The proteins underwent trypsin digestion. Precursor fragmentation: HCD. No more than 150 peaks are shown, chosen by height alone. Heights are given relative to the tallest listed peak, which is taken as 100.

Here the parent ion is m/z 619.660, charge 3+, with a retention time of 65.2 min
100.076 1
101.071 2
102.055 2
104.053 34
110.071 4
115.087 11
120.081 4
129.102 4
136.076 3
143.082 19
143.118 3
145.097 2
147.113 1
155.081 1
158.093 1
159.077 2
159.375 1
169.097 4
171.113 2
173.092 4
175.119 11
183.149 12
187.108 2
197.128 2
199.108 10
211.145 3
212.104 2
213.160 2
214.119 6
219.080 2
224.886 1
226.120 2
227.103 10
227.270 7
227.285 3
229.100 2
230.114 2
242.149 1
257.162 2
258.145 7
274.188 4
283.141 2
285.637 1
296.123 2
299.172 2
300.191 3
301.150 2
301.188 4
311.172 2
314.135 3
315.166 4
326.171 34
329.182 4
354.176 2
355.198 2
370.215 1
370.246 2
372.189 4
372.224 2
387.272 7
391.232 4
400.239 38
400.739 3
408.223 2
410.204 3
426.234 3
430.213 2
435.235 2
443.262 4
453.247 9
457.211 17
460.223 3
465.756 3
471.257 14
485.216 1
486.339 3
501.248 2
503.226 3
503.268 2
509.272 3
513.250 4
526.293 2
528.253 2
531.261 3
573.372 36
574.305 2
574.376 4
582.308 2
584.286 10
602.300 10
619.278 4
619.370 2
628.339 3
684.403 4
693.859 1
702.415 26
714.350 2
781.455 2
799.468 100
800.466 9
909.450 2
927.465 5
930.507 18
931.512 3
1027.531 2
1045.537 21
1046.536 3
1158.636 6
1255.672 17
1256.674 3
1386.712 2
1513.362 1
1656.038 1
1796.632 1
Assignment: AAATGVMPLDMPESVLVR 99%
PTMs: none
Calculated monoisotopic mass: 1855.9536 Da
Measured neutral mass: 1855.958 Da
Residues the ladder does not order: P8-L9
Fragment matches: 102.055 (E immonium), 104.053 (M immonium), 115.087 (a2), 143.082 (b2), 145.097 (AT-CO internal), 155.081 (AT-H2O internal), 158.093 (y1-NH3), 159.077 (TG internal), 169.097 (SV-H2O internal), 173.092 (AT internal), 175.119 (y1), 183.149 (PL-CO internal), 187.108 (SV internal), 199.108 (PE-CO internal), 211.145 (PL internal), 212.104 (ATG-H2O internal), 213.160 (VL internal), 214.119 (b3), 227.103 (PE internal), 229.100 (MP internal), 230.114 (ATG internal), 257.162 (y2-NH3), 258.145 (TGV internal), 274.188 (y2), 296.123 (PES-H2O internal), 300.191 (SVL internal), 301.150 (AATG internal), 314.135 (PES internal), 315.166 (b4), 326.171 (PLD internal), 329.182 (ATGV internal), 354.176 (b5-H2O), 370.246 (y3-NH3), 372.189 (b5), 387.272 (y3), 391.232 (y7-H2O^2), 400.239 (y7^2), 400.739 (y7^2 isotope), 443.262 (a6), 453.247 (b6-H2O), 457.211 (MPLD internal), 465.756 (y8^2), 471.257 (b6), 486.339 (y4), 573.372 (y5), 574.305 (a7), 574.376 (y5 isotope), 584.286 (b7-H2O), 602.300 (b7), 628.339 (y11^2), 684.403 (y6-H2O), 693.859 (y12^2), 702.415 (y6), 781.455 (y7-H2O), 799.468 (y7), 800.466 (y7 isotope), 909.450 (b10-H2O), 927.465 (b10), 930.507 (y8), 931.512 (y8 isotope), 1027.531 (y9-H2O), 1045.537 (y9), 1046.536 (y9 isotope), 1255.672 (y11), 1256.674 (y11 isotope), 1386.712 (y12)